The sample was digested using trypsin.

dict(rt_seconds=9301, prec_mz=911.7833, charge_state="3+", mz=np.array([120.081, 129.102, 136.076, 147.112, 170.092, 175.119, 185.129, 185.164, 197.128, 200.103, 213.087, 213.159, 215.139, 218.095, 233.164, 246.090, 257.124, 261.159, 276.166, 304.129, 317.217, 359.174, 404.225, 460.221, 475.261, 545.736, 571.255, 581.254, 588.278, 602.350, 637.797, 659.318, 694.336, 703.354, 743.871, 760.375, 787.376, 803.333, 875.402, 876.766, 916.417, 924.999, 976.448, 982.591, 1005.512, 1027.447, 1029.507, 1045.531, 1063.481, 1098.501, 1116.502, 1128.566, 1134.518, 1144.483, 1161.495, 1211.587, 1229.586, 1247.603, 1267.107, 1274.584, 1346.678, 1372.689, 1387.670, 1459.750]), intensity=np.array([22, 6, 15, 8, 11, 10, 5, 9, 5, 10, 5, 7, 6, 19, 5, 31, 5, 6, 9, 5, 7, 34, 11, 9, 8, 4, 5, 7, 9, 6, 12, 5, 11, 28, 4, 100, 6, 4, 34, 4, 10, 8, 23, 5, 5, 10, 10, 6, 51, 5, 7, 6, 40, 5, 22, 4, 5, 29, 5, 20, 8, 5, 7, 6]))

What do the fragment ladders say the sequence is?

The uncharged mass of the precursor at m/z 911.7833 (3+) is 2732.328 Da.

The y ions, taken from the C-terminus, build up from water plus a proton (19.018):
y1 175.119: +156.101 = R
y2 276.166: +101.047 = T
y3 404.225: +128.059 = Q
y4 475.261: +71.036 = A
y6 703.354: +228.093 = possibly D + L/I, or E + V, or M + P, or N + N (order not shown)
y7 760.375: +57.021 = G
y8 875.402: +115.027 = D
y9 976.448: +101.046 = T
y10 1063.481: +87.033 = S
y11 1134.518: +71.037 = A
y12 1247.603: +113.085 = L/I
y13 1346.678: +99.075 = V
y14 1459.750: +113.072 = L/I
From the last y ion to the intact peptide (MH+): 1273.59 = an open gap

b ions in order from the N-terminus, measured from a proton (1.007):
b2 246.090: +245.083 = possibly M + N (order not shown)
b3 359.174: +113.084 = L/I
b4 460.221: +101.047 = T
b? 588.278: +128.057 = possibly Q, or A + G (order not shown)
b? 659.318: +71.040 = A
b? 787.376: +128.058 = Q
b? 1161.495: +374.119 = an open gap
b? 1274.584: +113.089 = L/I
b? 1387.670: +113.086 = L/I

Combined: [245.083 Da]LT[128.057 Da]AQ[374.119 Da]LLVLASTDG[228.093 Da]AQTR. These steps give only the mass of each gap. Read L as L or I.

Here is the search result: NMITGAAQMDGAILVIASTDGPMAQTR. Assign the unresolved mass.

Gap 245.083 -> NM (245.083)
Gap 128.057 -> GA (128.059)
Gap 374.119 -> MDGA (374.126)
Gap 228.093 -> PM (228.093)
Calculated mass 2732.330 Da; observed 2732.328 Da.

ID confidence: very strong
Matched peaks:
175.119,y1
185.129,int. AI
185.164,int. LV-CO
197.128,int. IT-H2O
200.103,int. AQ
213.159,int. LV
215.139,int. IT
218.095,a2
246.090,b2
276.166,y2
359.174,b3
404.225,y3
460.221,b4
475.261,y4
571.255,b6-NH3
588.278,b6
659.318,b7
703.354,y6
760.375,y7
787.376,b8
875.402,y8
976.448,y9
1029.507,y20-NH3++
1063.481,y10
1116.502,y11-H2O
1128.566,y23-H2O++
1134.518,y11
1144.483,b12-NH3
1161.495,b12
1229.586,y12-H2O
1247.603,y12
1274.584,b13
1346.678,y13
1387.670,b14
1459.750,y14